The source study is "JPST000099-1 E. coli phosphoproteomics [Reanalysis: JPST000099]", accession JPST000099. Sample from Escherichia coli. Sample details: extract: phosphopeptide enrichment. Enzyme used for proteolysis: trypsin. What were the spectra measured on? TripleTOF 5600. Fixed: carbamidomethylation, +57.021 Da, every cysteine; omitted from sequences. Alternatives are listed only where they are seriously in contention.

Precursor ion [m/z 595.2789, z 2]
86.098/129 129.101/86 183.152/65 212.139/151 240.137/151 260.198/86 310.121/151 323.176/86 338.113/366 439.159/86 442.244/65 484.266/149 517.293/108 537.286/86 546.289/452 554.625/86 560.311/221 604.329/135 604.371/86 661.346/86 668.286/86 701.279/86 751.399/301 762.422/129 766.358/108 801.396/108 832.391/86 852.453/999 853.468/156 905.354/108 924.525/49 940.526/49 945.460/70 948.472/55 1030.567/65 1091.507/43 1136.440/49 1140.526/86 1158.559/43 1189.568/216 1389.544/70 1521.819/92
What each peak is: 260.20 [y2 +LK], 517.29 [y4 +QE], 604.33 [y5 +S], 751.40 [y6 +F], 852.45 [y7 +T], 338.11 [b3 +S(ph)GI], 439.16 [b4 +T], 129.10 [y1-H2O], 240.14 [b3-H3PO4], 832.39 [b8-H3PO4], 945.46 [b9-H3PO4], 310.12 [a3], 546.29 [parent-H3PO4²⁺], 86.10 [L/I immonium]
Top candidate: S(ph)GITFSQELK
Probability correct: 99%
Modified residues: phosphorylation on S1 | Formula: C49H81N12O20P | Precursor error: +0.4 ppm | Source protein: 3-oxoacyl-[acyl-carrier-protein] synthase 1 (fabB, P0A953) | Residues: 31-40 | Order not fixed by the main ion series: S1-I3, Q7-E8, L9-K10